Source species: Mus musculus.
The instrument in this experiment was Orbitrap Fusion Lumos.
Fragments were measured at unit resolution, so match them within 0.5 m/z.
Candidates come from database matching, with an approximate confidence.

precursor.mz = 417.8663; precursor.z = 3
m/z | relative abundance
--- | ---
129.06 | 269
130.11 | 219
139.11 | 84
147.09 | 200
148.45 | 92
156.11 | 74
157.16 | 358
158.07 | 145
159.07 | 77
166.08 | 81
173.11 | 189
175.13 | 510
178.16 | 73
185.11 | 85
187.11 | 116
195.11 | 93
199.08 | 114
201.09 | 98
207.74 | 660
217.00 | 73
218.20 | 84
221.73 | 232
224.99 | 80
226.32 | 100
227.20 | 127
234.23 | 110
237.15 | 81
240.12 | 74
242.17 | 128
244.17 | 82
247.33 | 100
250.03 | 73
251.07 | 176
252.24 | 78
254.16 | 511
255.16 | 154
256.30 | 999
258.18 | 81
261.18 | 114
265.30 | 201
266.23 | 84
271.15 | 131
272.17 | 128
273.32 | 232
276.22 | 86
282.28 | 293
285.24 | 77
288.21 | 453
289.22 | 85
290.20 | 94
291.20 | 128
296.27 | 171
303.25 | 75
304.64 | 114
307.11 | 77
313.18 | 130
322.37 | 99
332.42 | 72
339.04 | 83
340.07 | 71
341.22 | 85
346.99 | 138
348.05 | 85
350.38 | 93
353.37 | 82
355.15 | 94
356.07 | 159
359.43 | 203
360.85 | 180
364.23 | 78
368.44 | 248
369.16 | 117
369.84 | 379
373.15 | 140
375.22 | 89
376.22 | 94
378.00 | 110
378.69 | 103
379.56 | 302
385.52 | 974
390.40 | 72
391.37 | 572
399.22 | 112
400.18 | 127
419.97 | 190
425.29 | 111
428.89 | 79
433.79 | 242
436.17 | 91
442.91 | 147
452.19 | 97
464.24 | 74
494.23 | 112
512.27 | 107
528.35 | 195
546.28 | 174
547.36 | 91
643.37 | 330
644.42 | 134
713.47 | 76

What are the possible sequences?
RRES(ph)PEELR
Estimated confidence: high, 99%
Competing matches: -

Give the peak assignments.
157.16 -> y1-H2O or b2++, 175.13 -> y1, 256.30 -> b4-H3PO4++, 285.24 -> a2, 288.21 -> y2, 313.18 -> b2, 322.37 -> y5++ or b7+++, 385.52 -> prec-H3PO4+++, 546.28 -> y4, 643.37 -> y5, 644.42 -> y5 iso1

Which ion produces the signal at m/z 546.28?
m/z 546.28 corresponds to y4, i.e. the last 4 residues (EELR), charge 1+.

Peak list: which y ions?
y1, y2, y4 and y5.

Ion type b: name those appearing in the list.
b2.

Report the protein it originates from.
Formin-1 (Fmn1, Q05860), residues 165 to 173.